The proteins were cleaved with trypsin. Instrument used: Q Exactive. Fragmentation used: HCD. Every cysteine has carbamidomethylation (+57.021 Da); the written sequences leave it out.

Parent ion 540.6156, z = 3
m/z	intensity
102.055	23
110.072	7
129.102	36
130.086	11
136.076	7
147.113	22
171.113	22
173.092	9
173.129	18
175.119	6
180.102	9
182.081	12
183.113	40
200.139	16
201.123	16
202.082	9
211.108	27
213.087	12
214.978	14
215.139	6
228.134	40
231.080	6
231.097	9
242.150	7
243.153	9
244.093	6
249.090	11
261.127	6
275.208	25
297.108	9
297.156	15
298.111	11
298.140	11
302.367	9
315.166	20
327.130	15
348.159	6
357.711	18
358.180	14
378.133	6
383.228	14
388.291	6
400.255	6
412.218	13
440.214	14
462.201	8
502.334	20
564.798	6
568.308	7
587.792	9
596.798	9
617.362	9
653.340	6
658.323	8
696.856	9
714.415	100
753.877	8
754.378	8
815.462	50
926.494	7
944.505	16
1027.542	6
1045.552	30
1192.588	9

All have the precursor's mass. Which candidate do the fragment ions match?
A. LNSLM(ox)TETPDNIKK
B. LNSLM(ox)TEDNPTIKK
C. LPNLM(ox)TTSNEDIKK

Selected: A, LNSLM(ox)TETPDNIKK.

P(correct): 99%
Fragment assignments: 102.055 [imm(E)]; 129.102 [y1-H2O]; 130.086 [y1-NH3]; 147.113 [y1]; 173.129 [int(SL-CO)]; 183.113 [int(SL-H2O)]; 200.139 [a2]; 201.123 [int(SL)]; 202.082 [int(NS)]; 211.108 [b2-NH3]; 213.087 [int(PD)]; 228.134 [b2]; 231.080 [int(M(ox)T-H2O)]; 231.097 [int(TE)]; 249.090 [int(M(ox)T)]; 261.127 [int(LM(ox))]; 275.208 [y2]; 297.156 [b3-H2O]; 298.140 [b3-NH3]; 315.166 [b3]; 327.130 [int(PDN)]; 348.159 [int(SLM(ox))]; 357.711 [y6^2+]; 378.133 [int(M(ox)TE)]; 388.291 [y3]; 440.214 [int(PDNI)]; 462.201 [int(NSLM(ox))]; 502.334 [y4]; 564.798 [y10-CH4SO^2+]; 568.308 [int(PDNIK)]; 587.792 [y10-H2O^2+]; 596.798 [y10^2+]; 617.362 [y5]; 653.340 [y11^2+]; 658.323 [b6-H2O]; 696.856 [y12^2+]; 714.415 [y6]; 753.877 [y13^2+]; 754.378 [y13^2+ 13C]; 815.462 [y7]; 926.494 [y8-H2O]; 944.505 [y8]; 1027.542 [y9-H2O]; 1045.552 [y9]; 1192.588 [y10]